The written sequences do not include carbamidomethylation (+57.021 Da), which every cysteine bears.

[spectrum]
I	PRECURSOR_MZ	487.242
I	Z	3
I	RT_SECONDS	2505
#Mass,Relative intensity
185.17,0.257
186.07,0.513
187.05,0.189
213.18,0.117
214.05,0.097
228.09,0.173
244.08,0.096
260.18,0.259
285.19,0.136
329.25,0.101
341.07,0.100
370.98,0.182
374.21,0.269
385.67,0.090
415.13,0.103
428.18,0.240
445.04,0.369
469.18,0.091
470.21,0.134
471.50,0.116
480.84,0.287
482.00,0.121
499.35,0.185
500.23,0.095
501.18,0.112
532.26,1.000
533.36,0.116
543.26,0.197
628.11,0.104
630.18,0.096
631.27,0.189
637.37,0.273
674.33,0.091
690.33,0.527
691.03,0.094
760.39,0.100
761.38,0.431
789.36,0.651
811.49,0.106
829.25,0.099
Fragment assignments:
| m/z | ion |
|---|---|
| 532.26 | y5 |
| 789.36 | y8 |
| 445.04 | y4 |
| 374.21 | y3 |
| 428.18 | y4-NH3 |
| 631.27 | y6 |
| 499.35 | b11-H2O++ |
| 533.36 | y5 13C |
| 501.18 | b5 |
| 829.25 | b9 |
| 244.08 | b3 |
Candidate: GADQEIGSAVSAAQR - 0.99
Modifications: none
Explained intensity: 39%
Cleavages seen: 7 of 14
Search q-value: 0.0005
From protein: Translation initiation factor eIF2B subunit delta (Eif2b4, Q61749)
Location: 55-69
Organism: Mus musculus
Measured neutral mass: 1458.704 Da
Residues the ladder does not order: G1-D3, Q4-E5, I6-G7, S8-A9, A13-R15

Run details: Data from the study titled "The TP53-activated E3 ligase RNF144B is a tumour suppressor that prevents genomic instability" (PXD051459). Biological source: Mus musculus. Recorded for this sample: material: oncogene-expressing (E1A, HRas G12V) mouse embryonic fibroblasts; genotype: Rnf144b knockdown (shRNA); medium: DMEM with 10% FBS. Digestion protease: trypsin. MS/MS on Orbitrap Eclipse, fragmentation by HCD. MS2 resolution: low (0.5 m/z tolerance).